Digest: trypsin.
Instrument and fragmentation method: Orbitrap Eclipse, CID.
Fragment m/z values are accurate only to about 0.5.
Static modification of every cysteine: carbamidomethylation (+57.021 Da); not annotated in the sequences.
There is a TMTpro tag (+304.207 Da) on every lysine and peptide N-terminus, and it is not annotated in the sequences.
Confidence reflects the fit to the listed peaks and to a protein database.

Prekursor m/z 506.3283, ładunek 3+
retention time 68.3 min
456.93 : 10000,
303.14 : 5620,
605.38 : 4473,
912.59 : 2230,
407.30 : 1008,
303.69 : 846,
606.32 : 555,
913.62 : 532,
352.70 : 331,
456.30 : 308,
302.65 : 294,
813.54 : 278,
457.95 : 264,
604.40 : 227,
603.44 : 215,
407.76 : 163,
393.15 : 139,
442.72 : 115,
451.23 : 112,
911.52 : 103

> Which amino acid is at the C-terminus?
K, lysine.

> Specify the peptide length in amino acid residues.
Length: 9 residues.

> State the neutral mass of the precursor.
1515.963 Da, found by subtracting 1.00728 from the m/z and multiplying the difference by 3.

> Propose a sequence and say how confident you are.
GLQPLVPGK - almost certain, 99%

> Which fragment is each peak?
mz,ion
303.14,y3(2+)
352.70,y4(2+)
407.30,b5(2+)
456.93,b6(2+)
603.44,b3
605.38,y3
606.32,y3 M+1
813.54,b5
912.59,b6
913.62,b6 M+1

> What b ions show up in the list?
b3, b5 and b6.